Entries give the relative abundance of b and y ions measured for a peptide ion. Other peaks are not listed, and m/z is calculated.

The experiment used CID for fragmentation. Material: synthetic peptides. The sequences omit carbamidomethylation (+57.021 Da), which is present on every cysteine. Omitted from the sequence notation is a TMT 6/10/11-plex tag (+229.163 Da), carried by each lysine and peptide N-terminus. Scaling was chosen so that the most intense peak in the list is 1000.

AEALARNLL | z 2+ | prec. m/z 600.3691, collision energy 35
- 245.186 : 30 <y2>
- 301.207 : 212 <b1>
- 421.258 : 970 <b6^2>
- 430.250 : 818 <b2>
- 478.280 : 818 <b7^2>
- 501.287 : 424 <b3>
- 515.330 : 91 <y4>
- 534.822 : 1000 <b8^2>
- 586.367 : 212 <y5>
- 614.371 : 758 <b4>
- 685.408 : 636 <b5>
- 699.451 : 182 <y6>
- 770.488 : 727 <y7>
- 841.509 : 30 <b6>
- 899.531 : 394 <y8>

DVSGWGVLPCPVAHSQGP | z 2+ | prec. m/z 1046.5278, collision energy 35
- 345.197 : 60 <b1>
- 444.266 : 40 <b2>
- 525.242 : 120 <y5>
- 531.298 : 50 <b3>
- 588.319 : 70 <b4>
- 596.279 : 80 <y6>
- 695.347 : 10 <y7>
- 774.398 : 210 <b5>
- 781.383 : 10 <y15^2>
- 792.400 : 160 <y8>
- 824.899 : 10 <y16^2>
- 831.420 : 260 <b6>
- 852.940 : 200 <b14^2>
- 874.433 : 20 <y17^2>
- 896.456 : 260 <b15^2>
- 930.488 : 1000 <b7>
- 952.431 : 70 <y9>
- 960.485 : 500 <b16^2>
- 988.996 : 780 <b17^2>
- 1049.483 : 10 <y10>
- 1140.625 : 20 <b9>
- 1162.567 : 220 <y11>
- 1261.636 : 30 <y12>
- 1300.656 : 230 <b10>
- 1318.657 : 90 <y13>
- 1496.777 : 210 <b12>
- 1504.737 : 30 <y14>
- 1561.758 : 30 <y15>
- 1567.814 : 210 <b13>
- 1648.790 : 40 <y16>
- 1704.873 : 20 <b14>
- 1747.858 : 30 <y17>

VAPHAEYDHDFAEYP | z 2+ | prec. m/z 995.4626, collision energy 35
- 400.276 : 20 <b2>
- 634.387 : 10 <b4>
- 682.825 : 90 <b10^2>
- 705.424 : 10 <b5>
- 756.359 : 120 <b11^2>
- 791.878 : 160 <b12^2>
- 831.347 : 10 <y14^2>
- 834.467 : 40 <b6>
- 856.399 : 640 <b13^2>
- 878.368 : 30 <y7>
- 937.931 : 1000 <b14^2>
- 1112.557 : 70 <b8>
- 1249.616 : 10 <b9>
- 1364.643 : 20 <b10>
- 1590.650 : 10 <y13>